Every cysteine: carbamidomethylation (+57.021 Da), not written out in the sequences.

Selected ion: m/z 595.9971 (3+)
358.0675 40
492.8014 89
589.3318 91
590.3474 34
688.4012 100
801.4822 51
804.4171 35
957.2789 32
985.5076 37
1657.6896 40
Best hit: IDIEPAAFGALVTELAR (60%)
Assigned peaks:
358.0675 40 none
492.8014 89 none
589.3318 91 y5
590.3474 34 none
688.4012 100 y6
801.4822 51 y7
804.4171 35 none
957.2789 32 none
985.5076 37 b10
1657.6896 40 none

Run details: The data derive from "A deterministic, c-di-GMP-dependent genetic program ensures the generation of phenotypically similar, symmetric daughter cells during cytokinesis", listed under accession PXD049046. Sample source (organism): Myxococcus xanthus. The study asks how the diguanylate cyclase DmxA is recruited to the cell division site in Myxococcus xanthus and how its cytokinesis-timed c-di-GMP burst yields phenotypically similar daughter cells. Proximity labelling with miniTurbo-tagged baits (DmxA, FtsK) versus an sfGFP-miniTurbo control was used in cephalexin-treated cells to find divisome partners. Experimental condition: material: cells; treatment: biotin 100 µM and cephalexin 35 µg/ml; time: 4 h; medium: 1% CTT liquid medium; extract: streptavidin enrichment of biotinylated proteins, on-bead tryptic digest. Protease for the digest: trypsin. MS2 spectra: HCD, acquired on Orbitrap Exploris 480.